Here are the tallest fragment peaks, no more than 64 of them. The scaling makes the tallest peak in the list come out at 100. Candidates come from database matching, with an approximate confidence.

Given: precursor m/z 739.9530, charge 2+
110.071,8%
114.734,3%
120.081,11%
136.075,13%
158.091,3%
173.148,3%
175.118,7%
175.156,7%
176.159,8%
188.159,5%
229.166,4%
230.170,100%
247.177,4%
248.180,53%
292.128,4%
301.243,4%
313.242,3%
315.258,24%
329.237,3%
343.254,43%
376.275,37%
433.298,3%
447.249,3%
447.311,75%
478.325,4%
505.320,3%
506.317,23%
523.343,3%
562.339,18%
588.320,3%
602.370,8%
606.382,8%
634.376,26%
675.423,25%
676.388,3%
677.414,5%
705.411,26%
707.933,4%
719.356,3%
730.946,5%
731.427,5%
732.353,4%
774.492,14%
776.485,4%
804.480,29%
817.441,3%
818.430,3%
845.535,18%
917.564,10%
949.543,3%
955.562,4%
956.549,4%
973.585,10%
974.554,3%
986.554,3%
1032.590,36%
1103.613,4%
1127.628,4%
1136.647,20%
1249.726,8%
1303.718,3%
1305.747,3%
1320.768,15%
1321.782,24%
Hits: {"[TMT6plex]-LYQAVIDAK[TMT6plex]": "99%"}
Mods: a TMT 6/10/11-plex tag on the N-terminus and a TMT 6/10/11-plex tag on K9; Theoretical neutral mass: 1477.8910 Da; From protein: DmX-like protein 1 (DMXL1, A0A8V0Y1L8); Species: Gallus gallus; Order taken from the database: none
Peak annotations:
| m/z | ion |
|---|---|
| 136.075 | immonium Y |
| 230.170 | intact tag |
| 292.128 | internal YQ |
| 315.258 | a1+ |
| 343.254 | b1+ |
| 376.275 | y1+ |
| 447.311 | y2+ |
| 478.325 | a2+ |
| 506.317 | b2+ |
| 562.339 | y3+ |
| 606.382 | a3+ |
| 634.376 | b3+ |
| 675.423 | y4+ |
| 677.414 | a4+ |
| 705.411 | b4+ |
| 730.946 | p-H2O++ |
| 774.492 | y5+ |
| 776.485 | a5+ |
| 804.480 | b5+ |
| 845.535 | y6+ |
| 917.564 | b6+ |
| 973.585 | y7+ |
| 1032.590 | b7+ |
| 1136.647 | y8+ |

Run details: Sample species: Gallus gallus. Sample details: strain: specific-pathogen-free chicken; material: bursa of Fabricius; fraction: 8. The proteins had been digested by trypsin. Acquisition details: instrument Q Exactive Plus, fragmentation HCD.